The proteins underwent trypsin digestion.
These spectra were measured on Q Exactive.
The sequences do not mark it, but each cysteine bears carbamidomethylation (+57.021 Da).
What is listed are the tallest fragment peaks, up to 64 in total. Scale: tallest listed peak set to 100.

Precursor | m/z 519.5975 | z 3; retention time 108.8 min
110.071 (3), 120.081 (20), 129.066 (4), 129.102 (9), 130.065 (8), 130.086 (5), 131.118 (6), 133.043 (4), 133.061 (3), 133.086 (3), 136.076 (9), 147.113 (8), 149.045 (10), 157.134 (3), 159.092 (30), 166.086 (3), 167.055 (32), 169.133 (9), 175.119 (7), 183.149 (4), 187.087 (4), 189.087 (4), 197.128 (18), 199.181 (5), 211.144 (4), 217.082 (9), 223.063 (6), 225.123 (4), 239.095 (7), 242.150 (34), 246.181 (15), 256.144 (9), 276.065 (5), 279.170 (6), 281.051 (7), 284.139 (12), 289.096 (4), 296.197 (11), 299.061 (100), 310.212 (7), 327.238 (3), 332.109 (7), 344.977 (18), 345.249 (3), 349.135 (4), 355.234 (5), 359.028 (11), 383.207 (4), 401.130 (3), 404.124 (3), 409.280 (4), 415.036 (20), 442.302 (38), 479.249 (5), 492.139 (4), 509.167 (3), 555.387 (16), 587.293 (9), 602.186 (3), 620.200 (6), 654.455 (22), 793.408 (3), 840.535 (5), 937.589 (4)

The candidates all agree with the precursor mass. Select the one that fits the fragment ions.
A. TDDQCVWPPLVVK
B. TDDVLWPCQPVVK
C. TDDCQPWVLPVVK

Select C (TDDCQPWVLPVVK). Matched ions (b and y): 8 for A, 6 for B and 12 for C.

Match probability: 99%
Ion assignments: {"y1-H2O": 129.10, "y1-NH3": 130.09, "immonium C(cam)": 133.04, "y1": 147.11, "immonium W": 159.09, "a2": 189.09, "b2": 217.08, "y2": 246.18, "int PVV": 296.20, "int VLP": 310.21, "y3-H2O": 327.24, "b3": 332.11, "y3": 345.25, "int PWV": 383.21, "int DCQ": 404.12, "int VLPV": 409.28, "y4": 442.30, "b4": 492.14, "y5": 555.39, "b5-H2O": 602.19, "b5": 620.20, "y6": 654.46, "y7": 840.54, "y8": 937.59}